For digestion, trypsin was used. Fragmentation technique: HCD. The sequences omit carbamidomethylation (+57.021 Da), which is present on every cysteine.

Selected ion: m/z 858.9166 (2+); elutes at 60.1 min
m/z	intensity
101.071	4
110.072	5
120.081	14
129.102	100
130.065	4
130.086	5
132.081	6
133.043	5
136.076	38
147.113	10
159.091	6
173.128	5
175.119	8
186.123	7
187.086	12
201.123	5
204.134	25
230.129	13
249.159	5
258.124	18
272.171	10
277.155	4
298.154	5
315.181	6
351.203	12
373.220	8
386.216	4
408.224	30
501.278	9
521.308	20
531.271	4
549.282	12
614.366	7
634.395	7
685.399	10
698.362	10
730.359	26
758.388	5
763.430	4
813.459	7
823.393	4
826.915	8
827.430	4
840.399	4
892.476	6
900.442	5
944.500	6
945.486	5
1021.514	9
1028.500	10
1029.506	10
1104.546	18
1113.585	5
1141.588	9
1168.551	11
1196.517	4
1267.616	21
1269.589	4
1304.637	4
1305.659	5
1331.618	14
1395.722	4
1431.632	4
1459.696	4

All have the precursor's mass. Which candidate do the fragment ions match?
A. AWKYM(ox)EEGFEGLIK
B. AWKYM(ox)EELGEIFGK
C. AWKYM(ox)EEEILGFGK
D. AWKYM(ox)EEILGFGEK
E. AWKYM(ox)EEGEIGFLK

Selected: C, AWKYM(ox)EEEILGFGK.

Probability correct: 0.99
Identified fragments:
immonium F 120.081
y1-H2O 129.102
y1-NH3 130.086
immonium Y 136.076
y1 147.113
immonium W 159.091
y2-H2O 186.123
y2 204.134
a2 230.129
b2 258.124
WK internal 315.181
y3 351.203
b3 386.216
y4 408.224
y5 521.308
b4-H2O 531.271
b4 549.282
y6 634.395
y12-CH4SO^2 698.362
y12^2 730.359
y7 763.430
y13^2 823.393
precursor-CH4SO^2 826.915
y8 892.476
y9 1021.514
y10 1168.551
b9 1196.517
y11-CH4SO 1267.616
y11 1331.618
y12-CH4SO 1395.722